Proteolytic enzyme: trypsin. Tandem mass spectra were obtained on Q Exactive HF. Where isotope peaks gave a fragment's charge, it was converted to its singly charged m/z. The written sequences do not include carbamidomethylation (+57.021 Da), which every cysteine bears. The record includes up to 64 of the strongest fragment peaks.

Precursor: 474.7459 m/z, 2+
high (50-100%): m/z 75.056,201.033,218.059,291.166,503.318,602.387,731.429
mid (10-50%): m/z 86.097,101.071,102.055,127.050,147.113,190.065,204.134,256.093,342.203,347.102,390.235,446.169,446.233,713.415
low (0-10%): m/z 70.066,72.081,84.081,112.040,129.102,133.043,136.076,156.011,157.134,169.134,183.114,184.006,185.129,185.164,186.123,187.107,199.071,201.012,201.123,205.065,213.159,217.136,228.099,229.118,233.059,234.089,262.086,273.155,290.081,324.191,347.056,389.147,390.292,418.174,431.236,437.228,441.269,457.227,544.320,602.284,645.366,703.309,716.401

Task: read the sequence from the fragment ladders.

Precursor m/z = 474.7459, charge = 2+, neutral mass = 947.477 Da.

y ladder, starting at 19.018 for water plus a proton, read from the C-terminus:
y1 147.113: +128.095 = K
y2 204.134: +57.021 = G
y3 291.166: +87.032 = S
y4 390.235: +99.069 = V
y5 503.318: +113.083 = L/I
y6 602.387: +99.069 = V
y7 731.429: +129.042 = E
The gap from the last y ion to the whole peptide (MH+) is 217.06, which corresponds to maybe C(+57.02) + G; order not shown

b ladder as read from the N-terminus, with a proton (1.007) as the base:
b2 218.059: +217.052 = maybe C(+57.02) + G; order not shown
b3 347.102: +129.043 = E
b4 446.169: +99.067 = V

Putting the steps together: <gap 217.052>EVLVSGK. This is not a full sequence. Each L may be isoleucine.

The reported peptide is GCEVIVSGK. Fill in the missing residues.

The gap of 217.052 is GC(cam), calculated 217.052.
Whole peptide: calculated 947.475 Da, measured 947.477.

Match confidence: 99%
Peak assignments:
- V immonium, 72.081
- K-NH3 immonium, 84.081
- L/I immonium, 86.097
- E immonium, 102.055
- y_1-H2O+, 129.102
- C(cam) immonium, 133.043
- y_1+, 147.113
- int VI-CO, 185.164
- y_2-H2O+, 186.123
- y_2-NH3+, 187.107
- a_2+, 190.065
- int EV-CO, 201.123
- y_2+, 204.134
- int VI, 213.159
- b_2+, 218.059
- int EV, 229.118
- int CE-CO, 262.086
- y_3-H2O+, 273.155
- int CE, 290.081
- y_3+, 291.166
- int EVI-H2O, 324.191
- int EVI, 342.203
- b_3+, 347.102
- int CEV, 389.147
- y_4+, 390.235
- a_4+, 418.174
- y_8-H2O++, 437.228
- int EVIV, 441.269
- b_4+, 446.169
- y_8++, 446.233
- y_5+, 503.318
- y_6+, 602.387
- y_7-H2O+, 713.415
- y_7+, 731.429